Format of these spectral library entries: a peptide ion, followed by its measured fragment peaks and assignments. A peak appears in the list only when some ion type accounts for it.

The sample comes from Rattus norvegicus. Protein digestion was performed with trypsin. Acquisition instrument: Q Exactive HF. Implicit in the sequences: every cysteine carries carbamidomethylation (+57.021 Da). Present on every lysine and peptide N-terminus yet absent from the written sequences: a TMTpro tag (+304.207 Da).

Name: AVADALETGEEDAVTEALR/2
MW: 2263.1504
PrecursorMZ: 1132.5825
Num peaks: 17
175.119 22 y1
305.215 17 intact tag
348.257 15 a1
359.240 16 y3
376.252 62 b1
475.320 44 b2
546.358 21 b3
589.330 9 y5
661.384 74 b4
732.421 39 b5
759.436 100 y7
845.505 32 b6
874.463 8 y8
974.548 14 b7
1003.505 17 y9
1075.598 14 b8
1189.569 25 y11
Certainty: firm, 99%

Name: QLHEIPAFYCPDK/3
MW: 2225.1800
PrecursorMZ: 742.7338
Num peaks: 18
110.071 30 H immonium
120.081 32 F immonium
169.097 14 internal PA
305.215 7 intact tag
316.166 12 internal PAF
433.273 16 b1
451.320 24 y1
546.357 31 b2
566.347 10 y2
655.421 24 a3
663.400 52 y3
683.416 44 b3
784.464 18 a4
812.459 100 b4
823.431 18 y4
897.548 13 a5
925.543 43 b5
1093.634 11 b7
Certainty: firm, 99%